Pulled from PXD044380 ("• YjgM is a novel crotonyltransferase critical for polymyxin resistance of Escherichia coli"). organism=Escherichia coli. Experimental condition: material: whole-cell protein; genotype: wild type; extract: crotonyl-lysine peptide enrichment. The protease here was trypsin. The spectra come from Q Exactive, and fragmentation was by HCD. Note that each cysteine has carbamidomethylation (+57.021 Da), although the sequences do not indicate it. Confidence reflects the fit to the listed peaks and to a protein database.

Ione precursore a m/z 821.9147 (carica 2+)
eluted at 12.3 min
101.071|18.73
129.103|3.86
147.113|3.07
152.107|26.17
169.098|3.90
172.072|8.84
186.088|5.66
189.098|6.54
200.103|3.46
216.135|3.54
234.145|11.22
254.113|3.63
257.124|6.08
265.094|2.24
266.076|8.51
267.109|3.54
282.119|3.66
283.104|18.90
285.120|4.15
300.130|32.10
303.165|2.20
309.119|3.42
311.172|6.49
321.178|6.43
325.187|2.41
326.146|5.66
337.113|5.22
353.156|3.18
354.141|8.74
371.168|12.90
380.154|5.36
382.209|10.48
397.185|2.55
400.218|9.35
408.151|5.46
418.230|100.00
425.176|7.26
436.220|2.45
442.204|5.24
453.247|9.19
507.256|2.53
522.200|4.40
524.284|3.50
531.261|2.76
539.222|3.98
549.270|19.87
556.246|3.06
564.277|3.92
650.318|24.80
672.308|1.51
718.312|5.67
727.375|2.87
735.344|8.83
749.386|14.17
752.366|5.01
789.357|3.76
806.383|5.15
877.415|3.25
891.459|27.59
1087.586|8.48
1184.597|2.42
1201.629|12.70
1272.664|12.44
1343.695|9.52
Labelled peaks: 147.113 is y1 +K | 234.145 is y2 +S | 321.178 is y3 +S | 418.230 is y4 +P | 549.270 is y5 +M | 650.318 is y6 +T | 749.386 is y7 +V | 891.459 is y9 +AA | 1087.586 is y10 +K(cr) | 1201.629 is y11 +N | 1272.664 is y12 +A | 1343.695 is y13 +A | 172.072 is b2 +NG | 300.130 is b3 +Q | 371.168 is b4 +A | 442.204 is b5 +A | 556.246 is b6 +N | 752.366 is b7 +K(cr) | 129.103 is y1-H2O | 216.135 is y2-H2O | 303.165 is y3-H2O | 400.218 is y4-H2O | 531.261 is y5-H2O | 1184.597 is y11-NH3 | 727.375 is y14-H2O++ | 282.119 is b3-H2O | 283.104 is b3-NH3 | 353.156 is b4-H2O | 354.141 is b4-NH3 | 425.176 is b5-NH3 | 539.222 is b6-NH3 | 735.344 is b7-NH3 | 806.383 is b8-NH3 | 877.415 is b9-NH3 | 186.088 is int(GQ) | 200.103 is int(QA) | 257.124 is int(GQA) | 311.172 is int(NK(cr)) | 382.209 is int(ANK(cr)) | 453.247 is int(AANK(cr)) | 101.071 is immonium Q
Match: NGQAANK(cr)AAVTMPSSK
Assignment confidence: very strong
Monoisotopic mass: 1641.8145 Da; Precursor mass error: +0.2 ppm; Share of listed intensity explained: 80%; Bonds covered: 13 of 15; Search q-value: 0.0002; Order not fixed by the main ion series: N1-G2